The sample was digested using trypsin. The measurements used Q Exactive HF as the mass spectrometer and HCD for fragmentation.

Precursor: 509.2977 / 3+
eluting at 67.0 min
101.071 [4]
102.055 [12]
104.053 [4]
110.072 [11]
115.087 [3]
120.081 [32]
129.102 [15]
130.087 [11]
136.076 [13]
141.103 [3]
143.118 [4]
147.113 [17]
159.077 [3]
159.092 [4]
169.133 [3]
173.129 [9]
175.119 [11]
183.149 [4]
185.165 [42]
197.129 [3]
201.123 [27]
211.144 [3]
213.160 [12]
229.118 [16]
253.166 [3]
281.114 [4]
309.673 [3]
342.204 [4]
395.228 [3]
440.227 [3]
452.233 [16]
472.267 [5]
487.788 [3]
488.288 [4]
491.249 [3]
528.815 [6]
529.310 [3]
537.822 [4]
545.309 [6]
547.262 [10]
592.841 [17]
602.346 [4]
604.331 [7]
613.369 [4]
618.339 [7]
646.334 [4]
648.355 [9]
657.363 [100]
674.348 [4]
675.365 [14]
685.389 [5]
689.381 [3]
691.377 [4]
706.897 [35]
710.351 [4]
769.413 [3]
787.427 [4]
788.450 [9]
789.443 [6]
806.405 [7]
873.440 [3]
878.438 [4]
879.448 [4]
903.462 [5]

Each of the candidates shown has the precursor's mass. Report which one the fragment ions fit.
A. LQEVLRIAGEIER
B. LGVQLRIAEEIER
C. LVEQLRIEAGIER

Best fit: C
Matched b and y ion counts: 6 for A, 2 for B and 11 for C.

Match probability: 99%
Assignments:
175.119	y1
545.309	y5
674.348	y6
787.427	y7
472.267	y8²⁺
528.815	y9²⁺
592.841	y10²⁺
657.363	y11²⁺
706.897	y12²⁺
213.160	b2
342.204	b3
648.355	y11-H2O²⁺
185.165	a2
101.071	immonium Q
102.055	immonium E
Probable second peptide in the scan: DLLALEQSK (2+, m/z 508.79): y1 147.113, b2 229.118, y4 491.249, y5 604.331, y6 675.365, y7 788.450